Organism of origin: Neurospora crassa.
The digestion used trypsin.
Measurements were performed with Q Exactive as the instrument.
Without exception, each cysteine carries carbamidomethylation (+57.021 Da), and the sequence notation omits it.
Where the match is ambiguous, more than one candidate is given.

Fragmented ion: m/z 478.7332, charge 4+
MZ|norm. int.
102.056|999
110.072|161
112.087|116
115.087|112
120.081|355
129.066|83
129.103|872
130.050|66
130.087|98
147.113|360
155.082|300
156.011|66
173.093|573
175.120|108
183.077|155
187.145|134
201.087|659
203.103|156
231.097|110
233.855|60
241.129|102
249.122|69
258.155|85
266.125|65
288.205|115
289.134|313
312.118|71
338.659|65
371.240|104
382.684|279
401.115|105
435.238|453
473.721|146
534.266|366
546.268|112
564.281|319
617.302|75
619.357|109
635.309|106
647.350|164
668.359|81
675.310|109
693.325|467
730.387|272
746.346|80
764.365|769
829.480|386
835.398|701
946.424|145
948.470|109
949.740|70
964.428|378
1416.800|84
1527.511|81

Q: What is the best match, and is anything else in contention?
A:
* LTRFETEAEAAEECKK (confidence 99%)

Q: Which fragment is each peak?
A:
147.113  y1
435.238  y3
564.281  y4
693.325  y5
764.365  y6
382.684  y6²⁺
835.398  y7
371.240  b3
647.350  b5
948.470  b8
129.103  y1-H2O
130.087  y1-NH3
546.268  y4-H2O
675.310  y5-H2O
746.346  y6-H2O
946.424  y8-H2O
473.721  y8-H2O²⁺
730.387  b6-H2O
187.145  a2
619.357  a5
173.093  int EA-CO
183.077  int EA-H2O
201.087  int EA
203.103  int ET-CO
231.097  int ET
258.155  int TR
289.134  int CK
534.266  int TRFE
102.056  immonium E
112.087  immonium R-NH3
120.081  immonium F

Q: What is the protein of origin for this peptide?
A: Obg-like ATPase 1 (NCU02044, Q7SF34), residues 272 to 287.

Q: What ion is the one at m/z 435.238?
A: At m/z 435.238: y3, corresponding to the last 3 residues (CKK), charge 1+.